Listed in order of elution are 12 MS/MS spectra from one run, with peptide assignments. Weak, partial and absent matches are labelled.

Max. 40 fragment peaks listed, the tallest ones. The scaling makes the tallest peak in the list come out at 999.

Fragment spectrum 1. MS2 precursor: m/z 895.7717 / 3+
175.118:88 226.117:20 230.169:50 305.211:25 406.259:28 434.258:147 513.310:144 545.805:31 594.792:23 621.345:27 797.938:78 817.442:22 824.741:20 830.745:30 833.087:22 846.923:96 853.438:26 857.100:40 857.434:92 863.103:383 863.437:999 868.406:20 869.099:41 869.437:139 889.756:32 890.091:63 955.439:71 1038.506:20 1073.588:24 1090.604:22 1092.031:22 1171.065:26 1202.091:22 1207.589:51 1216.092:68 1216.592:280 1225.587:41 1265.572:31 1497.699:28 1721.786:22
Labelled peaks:
175.118	y1
513.310	y4
434.258	y7^2
594.792	y10^2
406.259	b1
621.345	b3
868.406	b5
955.439	b6
1497.699	b12
1090.604	y10-H3PO4
545.805	y10-H3PO4^2
863.103	prec-H3PO4^3
889.756	prec-H2O^3
890.091	prec-NH3^3
305.211	tag ion
863.437	prec-H3PO4^3+i
Call: [TMTpro]-TSQC[Carbamidomethyl]SSPSLSASPGS[Phospho]PTRPQIR, good
Precursor error: +0.7 ppm; Measured neutral mass: 2684.293 Da

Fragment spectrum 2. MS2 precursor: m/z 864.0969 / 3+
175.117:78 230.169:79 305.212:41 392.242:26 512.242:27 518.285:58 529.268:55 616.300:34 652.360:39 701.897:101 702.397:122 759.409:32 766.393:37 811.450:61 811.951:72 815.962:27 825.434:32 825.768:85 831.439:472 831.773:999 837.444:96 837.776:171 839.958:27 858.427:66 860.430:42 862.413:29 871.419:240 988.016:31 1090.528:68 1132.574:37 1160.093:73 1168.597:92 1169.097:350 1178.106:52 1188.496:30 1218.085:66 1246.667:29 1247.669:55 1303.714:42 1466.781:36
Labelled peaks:
175.117	y1
529.268	y4
616.300	y5
871.419	y8
1303.714	y9
652.360	y9^2
701.897	y10^2
759.409	y11^2
392.242	b1
1188.496	b8
860.430	b10^2
512.242	y4-NH3
518.285	b3-H3PO4
862.413	b6-H3PO4
1090.528	b8-H3PO4
811.450	b10-H3PO4^2
831.439	prec-H3PO4^3
858.427	prec-NH3^3
305.212	tag ion
702.397	y10^2+i
811.951	b10-H3PO4^2+i
831.773	prec-H3PO4^3+i
Call: [TMTpro]-SGS[Phospho]SQELDVK[TMTpro]PSASPQER, good
Precursor error: -9.4 ppm; Measured neutral mass: 2589.269 Da

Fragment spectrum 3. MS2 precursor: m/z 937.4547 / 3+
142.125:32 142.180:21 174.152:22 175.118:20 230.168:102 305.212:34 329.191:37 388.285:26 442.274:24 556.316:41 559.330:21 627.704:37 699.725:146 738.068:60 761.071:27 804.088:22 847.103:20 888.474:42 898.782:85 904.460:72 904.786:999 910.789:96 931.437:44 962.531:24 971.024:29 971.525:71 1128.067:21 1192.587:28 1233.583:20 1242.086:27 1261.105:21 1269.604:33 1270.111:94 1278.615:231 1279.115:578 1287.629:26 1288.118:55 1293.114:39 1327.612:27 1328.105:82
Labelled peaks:
175.118	y1
329.191	y3
442.274	y4
556.316	y5
559.330	y7^2
1192.587	b15-H3PO4^2
904.786	prec-H3PO4^3
931.437	prec-H2O^3
305.212	tag ion
Call: [Acetyl]-MEESDS[Phospho]EK[TMTpro]TTEK[TMTpro]ENLGPR, speculative; else [Acetyl]-MEES[Phospho]DSEK[TMTpro]TTEK[TMTpro]ENLGPR, speculative; else [Acetyl]-MEESDSEK[TMTpro]TT[Phospho]EK[TMTpro]ENLGPR, speculative; else [Acetyl]-MEESDSEK[TMTpro]T[Phospho]TEK[TMTpro]ENLGPR, speculative
Measured neutral mass: 2809.342 Da

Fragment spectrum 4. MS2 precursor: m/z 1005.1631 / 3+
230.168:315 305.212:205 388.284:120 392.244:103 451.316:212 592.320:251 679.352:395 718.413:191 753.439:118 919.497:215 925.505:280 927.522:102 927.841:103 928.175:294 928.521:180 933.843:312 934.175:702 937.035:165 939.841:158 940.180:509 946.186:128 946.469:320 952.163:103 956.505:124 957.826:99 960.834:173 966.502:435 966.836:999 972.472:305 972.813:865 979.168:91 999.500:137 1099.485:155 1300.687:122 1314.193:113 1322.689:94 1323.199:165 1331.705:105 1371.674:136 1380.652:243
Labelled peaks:
451.316	y1
753.439	y8^2
392.244	b1
592.320	b3
679.352	b4
946.469	b7-H3PO4
305.212	tag ion
Call: [TMTpro]-SAESPTS[Phospho]PVTS[Phospho]ETGSTFK[TMTpro]K[TMTpro], tentative; else [TMTpro]-SAESPTS[Phospho]PVT[Phospho]SETGSTFK[TMTpro]K[TMTpro], speculative; else [TMTpro]-SAESPTS[Phospho]PVTSETGS[Phospho]TFK[TMTpro]K[TMTpro], speculative; else [TMTpro]-SAESPT[Phospho]SPVTS[Phospho]ETGSTFK[TMTpro]K[TMTpro], speculative
Measured neutral mass: 3012.467 Da

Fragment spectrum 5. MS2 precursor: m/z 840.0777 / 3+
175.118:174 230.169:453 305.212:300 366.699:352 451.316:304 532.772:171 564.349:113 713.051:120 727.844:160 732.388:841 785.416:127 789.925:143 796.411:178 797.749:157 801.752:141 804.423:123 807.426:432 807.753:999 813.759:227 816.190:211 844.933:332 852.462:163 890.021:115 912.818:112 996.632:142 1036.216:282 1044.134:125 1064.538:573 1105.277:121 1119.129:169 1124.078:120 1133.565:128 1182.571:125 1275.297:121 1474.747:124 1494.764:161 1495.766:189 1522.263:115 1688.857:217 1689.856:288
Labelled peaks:
175.118	y1
852.462	y7
1064.538	y9
532.772	y9^2
1494.764	y13
796.411	y14^2
1688.857	y15
844.933	y15^2
727.844	b10^2
732.388	b4-H3PO4
366.699	b4-H3PO4^2
807.426	prec-H3PO4^3
305.212	tag ion
1495.766	y13+i
1689.856	y15+i
Call: [TMTpro]-DRSS[Phospho]PPPGYIPDELHQVAR, good
Precursor error: -8.9 ppm; Measured neutral mass: 2517.211 Da

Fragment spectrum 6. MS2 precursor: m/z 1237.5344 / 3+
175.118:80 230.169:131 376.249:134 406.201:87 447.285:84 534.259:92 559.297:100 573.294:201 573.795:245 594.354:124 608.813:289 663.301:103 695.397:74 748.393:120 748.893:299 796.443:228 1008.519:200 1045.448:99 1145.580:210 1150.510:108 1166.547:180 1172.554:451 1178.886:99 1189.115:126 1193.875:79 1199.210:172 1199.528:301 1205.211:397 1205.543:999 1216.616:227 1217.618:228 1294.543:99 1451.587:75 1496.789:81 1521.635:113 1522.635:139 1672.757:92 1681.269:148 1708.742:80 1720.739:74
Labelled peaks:
175.118	y1
406.201	y4
534.259	y5
663.301	y6
1294.543	y12
376.249	b1
447.285	b2
594.354	b3
695.397	b4
796.443	b5
1008.519	b7
1145.580	b8
573.294	b8^2
1216.616	b9
608.813	b9^2
1521.635	y15-H3PO4
748.393	b12-H3PO4^2
573.795	b8^2+i
1217.618	b9+i
1522.635	y15-H3PO4+i
Call: [TMTpro]-AAFTTPDHAPLS[Phospho]PQSSVASS[Phospho]GSEQTEEQGSSR, tentative; else [TMTpro]-AAFTTPDHAPLS[Phospho]PQSSVAS[Phospho]SGSEQTEEQGSSR, speculative; else [TMTpro]-AAFTTPDHAPLS[Phospho]PQSS[Phospho]VASSGSEQTEEQGSSR, speculative; else [TMTpro]-AAFTTPDHAPLS[Phospho]PQS[Phospho]SVASSGSEQTEEQGSSR, speculative
Measured neutral mass: 3709.581 Da

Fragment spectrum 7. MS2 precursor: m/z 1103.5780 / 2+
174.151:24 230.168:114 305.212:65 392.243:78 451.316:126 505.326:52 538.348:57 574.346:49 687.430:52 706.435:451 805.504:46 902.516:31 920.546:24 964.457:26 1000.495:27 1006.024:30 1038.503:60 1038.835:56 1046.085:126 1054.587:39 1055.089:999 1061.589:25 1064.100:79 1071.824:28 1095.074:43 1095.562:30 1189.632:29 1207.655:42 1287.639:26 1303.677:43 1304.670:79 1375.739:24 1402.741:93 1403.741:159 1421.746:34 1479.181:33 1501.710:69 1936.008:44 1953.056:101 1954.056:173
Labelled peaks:
451.316	y1
538.348	y2
706.435	y4
805.504	y5
1421.746	y11
392.243	b1
505.326	b2
1000.495	b6
1403.741	y11-H2O
574.346	b3-H3PO4
687.430	b4-H3PO4
902.516	b6-H3PO4
1189.632	b9-H3PO4
1303.677	b10-H3PO4
1402.741	b11-H3PO4
1054.587	prec-H3PO4^2
305.212	tag ion
Call: [TMTpro]-SIS[Phospho]LSQSAENVPASK[TMTpro], good; else [TMTpro]-SISLS[Phospho]QSAENVPASK[TMTpro], speculative
Precursor error: -5.7 ppm; Measured neutral mass: 2205.141 Da

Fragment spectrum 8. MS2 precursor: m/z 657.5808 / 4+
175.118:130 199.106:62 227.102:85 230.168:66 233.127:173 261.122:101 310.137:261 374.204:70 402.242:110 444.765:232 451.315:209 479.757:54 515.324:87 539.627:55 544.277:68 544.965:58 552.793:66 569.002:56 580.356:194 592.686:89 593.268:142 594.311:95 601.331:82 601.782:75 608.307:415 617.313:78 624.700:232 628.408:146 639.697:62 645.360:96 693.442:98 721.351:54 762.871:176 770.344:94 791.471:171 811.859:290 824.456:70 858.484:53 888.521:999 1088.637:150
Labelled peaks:
175.118	y1
402.242	y3
515.324	y4
628.408	y5
791.471	y6
888.521	y7
444.765	y7^2
1088.637	y9
593.268	b7^2
770.344	b10^2
580.356	b2-H2O
479.757	b6-H3PO4^2
544.277	b7-H3PO4^2
608.307	b8-H3PO4^2
721.351	b10-H3PO4^2
811.859	b11-H2O^2
199.106	int. PE-CO
227.102	int. PE
233.127	int. PY-CO
261.122	int. PY
374.204	int. PYL
Call: [TMTpro]-RHS[Phospho]YAGEQPETVPYLLLNR, firm
Precursor error: -11.0 ppm; Measured neutral mass: 2626.294 Da

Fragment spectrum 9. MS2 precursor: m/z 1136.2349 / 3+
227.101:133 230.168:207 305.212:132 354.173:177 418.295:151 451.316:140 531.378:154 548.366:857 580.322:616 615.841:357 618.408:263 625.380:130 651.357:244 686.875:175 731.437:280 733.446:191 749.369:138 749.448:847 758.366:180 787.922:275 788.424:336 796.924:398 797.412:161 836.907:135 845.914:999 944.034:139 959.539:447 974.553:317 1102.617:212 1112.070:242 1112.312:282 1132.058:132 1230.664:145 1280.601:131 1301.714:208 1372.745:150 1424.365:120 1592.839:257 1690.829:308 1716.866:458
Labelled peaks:
451.316	y1
548.366	y2
733.446	y4
959.539	y6
1690.829	y13
845.914	y13^2
418.295	b1
531.378	b2
618.408	b3
749.448	b4
974.553	b7
1102.617	b8
1230.664	b10
1301.714	b11
1372.745	b12
1716.866	b16
1592.839	y13-H3PO4
796.924	y13-H3PO4^2
836.907	y13-H2O^2
731.437	b4-H2O
227.101	int. EP
354.173	int. PGAQ
305.212	tag ion
Call: [TMTpro]-LLSMPGAQGAAAAGSEPPPATTS[Phospho]PEGQPK[TMTpro], good; else [TMTpro]-LLSMPGAQGAAAAGSEPPPATT[Phospho]SPEGQPK[TMTpro], speculative; else [TMTpro]-LLSMPGAQGAAAAGSEPPPAT[Phospho]TSPEGQPK[TMTpro], speculative
Precursor error: -9.0 ppm; Measured neutral mass: 3405.683 Da

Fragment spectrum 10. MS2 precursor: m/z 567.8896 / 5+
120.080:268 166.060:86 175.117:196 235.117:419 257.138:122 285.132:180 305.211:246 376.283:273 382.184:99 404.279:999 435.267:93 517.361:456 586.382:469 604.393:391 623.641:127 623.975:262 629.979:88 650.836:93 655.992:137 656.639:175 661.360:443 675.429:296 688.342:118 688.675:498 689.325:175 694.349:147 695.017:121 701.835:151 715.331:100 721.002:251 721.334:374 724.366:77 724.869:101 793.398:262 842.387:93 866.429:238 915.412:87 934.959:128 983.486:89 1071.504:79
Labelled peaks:
175.117	y1
435.267	y3
661.360	y5
915.412	y14^2
721.002	y17^3
404.279	b1
517.361	b2
604.393	b3
675.429	b4
650.836	y11-H3PO4^2
724.366	y12-H3PO4^2
866.429	y14-H3PO4^2
934.959	y15-H3PO4^2
983.486	y16-H3PO4^2
586.382	b3-H2O
376.283	a1
235.117	int. PH
257.138	int. HF-CO
285.132	int. HF
382.184	int. PHF
120.080	immonium F
305.211	tag ion
721.334	y17^3+i
724.869	y12-H3PO4^2+i
Call: [TMTpro]-VLSAPPHFHFGQTNRT[Phospho]PEFLR, good; else [TMTpro]-VLSAPPHFHFGQT[Phospho]NRTPEFLR, speculative
Precursor error: -8.0 ppm; Measured neutral mass: 2834.412 Da

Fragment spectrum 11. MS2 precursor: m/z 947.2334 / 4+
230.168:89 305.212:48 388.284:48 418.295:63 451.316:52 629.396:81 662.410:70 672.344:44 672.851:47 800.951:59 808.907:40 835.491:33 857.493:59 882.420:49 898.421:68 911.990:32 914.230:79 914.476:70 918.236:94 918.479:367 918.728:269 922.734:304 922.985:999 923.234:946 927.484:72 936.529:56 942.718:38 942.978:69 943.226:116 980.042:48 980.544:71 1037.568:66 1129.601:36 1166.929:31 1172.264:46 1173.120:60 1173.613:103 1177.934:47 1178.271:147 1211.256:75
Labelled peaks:
451.316	y1
662.410	y3
629.396	y8^2
800.951	y12^2
857.493	y13^2
980.042	y16^2
1129.601	y19^2
1173.120	y20^2
418.295	b1
835.491	b5
672.344	b11-H3PO4^2
922.734	prec-H3PO4^4
942.718	prec-H2O^4
942.978	prec-NH3^4
305.212	tag ion
672.851	b11-H3PO4^2+i
922.985	prec-H3PO4^4+i
923.234	prec-H3PO4^4+2i
943.226	prec-NH3^4+i
980.544	y16^2+i
1173.613	y20^2+i
Call: [TMTpro]-IGVFNTS[Phospho]GGSHSGQNSGTLNGGDVINLRPNK[TMTpro], speculative; else [TMTpro]-IGVFNTSGGS[Phospho]HSGQNSGTLNGGDVINLRPNK[TMTpro], speculative; else [TMTpro]-IGVFNT[Phospho]SGGSHSGQNSGTLNGGDVINLRPNK[TMTpro], speculative
Measured neutral mass: 3784.904 Da

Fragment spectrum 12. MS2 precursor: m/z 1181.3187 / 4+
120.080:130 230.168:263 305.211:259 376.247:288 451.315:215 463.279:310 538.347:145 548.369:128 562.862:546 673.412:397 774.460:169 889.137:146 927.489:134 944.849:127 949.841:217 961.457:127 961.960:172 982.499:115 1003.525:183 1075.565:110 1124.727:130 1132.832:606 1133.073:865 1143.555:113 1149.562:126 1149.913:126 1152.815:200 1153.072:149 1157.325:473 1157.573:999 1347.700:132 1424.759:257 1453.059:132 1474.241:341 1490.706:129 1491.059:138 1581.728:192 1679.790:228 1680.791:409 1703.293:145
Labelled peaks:
451.315	y1
538.347	y2
562.862	y5^2
376.247	b1
463.279	b2
673.412	b4
774.460	b5
1003.525	b7
1679.790	b13
120.080	immonium F
305.211	tag ion
1680.791	b13+i
Call: [TMTpro]-ASPITNDGEDEFVPS[Phospho]DGLDK[TMTpro]DEYTFS[Phospho]PGK[TMTpro]SK[TMTpro], tentative; else [TMTpro]-ASPITNDGEDEFVPSDGLDK[TMTpro]DEY[Phospho]TFS[Phospho]PGK[TMTpro]SK[TMTpro], speculative; else [TMTpro]-ASPITNDGEDEFVPSDGLDK[TMTpro]DEYT[Phospho]FS[Phospho]PGK[TMTpro]SK[TMTpro], speculative
Measured neutral mass: 4721.246 Da

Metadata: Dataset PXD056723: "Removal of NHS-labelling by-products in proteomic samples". The study covers Homo sapiens and Bos taurus. Conditions of this sample: strain: Expi293; material: cell line tryptic peptides; treatment: pooled quench conditions; extract: phosphopeptide enriched (Zr IMAC); pooled channels: Tris, hydroxylamine, methylamine quench. Protease: trypsin. Measured on Orbitrap Ascend (HCD).